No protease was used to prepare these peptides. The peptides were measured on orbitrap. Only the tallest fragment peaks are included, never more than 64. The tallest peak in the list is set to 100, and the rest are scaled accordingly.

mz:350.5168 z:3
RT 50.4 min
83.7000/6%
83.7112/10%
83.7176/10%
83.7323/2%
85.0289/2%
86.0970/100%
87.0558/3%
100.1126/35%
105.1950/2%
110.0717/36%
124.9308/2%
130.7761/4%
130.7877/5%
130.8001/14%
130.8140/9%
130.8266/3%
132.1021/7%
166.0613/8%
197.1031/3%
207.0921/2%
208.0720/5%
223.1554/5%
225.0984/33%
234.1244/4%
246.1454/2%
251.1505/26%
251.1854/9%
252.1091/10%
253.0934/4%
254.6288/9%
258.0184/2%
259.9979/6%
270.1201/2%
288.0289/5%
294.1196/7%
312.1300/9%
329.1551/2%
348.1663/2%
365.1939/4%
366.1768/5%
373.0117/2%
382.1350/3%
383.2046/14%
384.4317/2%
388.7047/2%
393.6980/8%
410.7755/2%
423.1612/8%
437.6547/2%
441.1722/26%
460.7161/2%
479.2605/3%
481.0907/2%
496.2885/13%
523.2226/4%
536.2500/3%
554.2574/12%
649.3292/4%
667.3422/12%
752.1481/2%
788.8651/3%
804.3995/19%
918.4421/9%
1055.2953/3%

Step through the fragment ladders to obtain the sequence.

Precursor m/z = 350.5168, charge = 3+, neutral mass = 1048.529 Da.

y ladder, starting at 19.018 for water plus a proton, read from the C-terminus:
y1 132.1021: +113.0843 = L/I
y2 246.1454: +114.0433 = N
y3 383.2046: +137.0592 = H
y4 496.2885: +113.0839 = L/I
Interval from the last y ion to the full peptide (MH+): 553.25 = a stretch that the mass alone does not identify

Reading the b ions from the N-terminus, with a proton (1.007) as the start:
b2 225.0984: +224.0911 = a gap (could be H + S, in either order)
b3 312.1300: +87.0316 = S
b4 441.1722: +129.0422 = E
b5 554.2574: +113.0852 = L/I
b6 667.3422: +113.0848 = L/I
b7 804.3995: +137.0573 = H
b8 918.4421: +114.0426 = N
The gap from the last b ion to the whole peptide (MH+, less water) is 113.08, which corresponds to L/I

That gives <gap 224.0911>SELLHNL; these steps do not settle the rest. Mass does not tell L from I, so L stands for either.

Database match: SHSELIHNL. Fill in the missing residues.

224.0911 Da is SH, whose residues add up to 224.091.
The whole peptide comes to 1048.530 Da, against 1048.529 measured.

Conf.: 99%
Assignments:
* 132.1021 = y1
* 246.1454 = y2
* 383.2046 = y3
* 496.2885 = y4
* 225.0984 = b2
* 312.1300 = b3
* 441.1722 = b4
* 554.2574 = b5
* 667.3422 = b6
* 804.3995 = b7
* 918.4421 = b8
* 365.1939 = y3-H2O
* 366.1768 = y3-NH3
* 479.2605 = y4-NH3
* 294.1196 = b3-H2O
* 423.1612 = b4-H2O
* 536.2500 = b5-H2O
* 649.3292 = b6-H2O
* 393.6980 = b7-H2O++
* 197.1031 = a2
* 223.1554 = IH-CO internal
* 251.1505 = IH internal
* 252.1091 = HN internal
* 86.0970 = Imm-L/I
* 87.0558 = Imm-N
* 110.0717 = Imm-H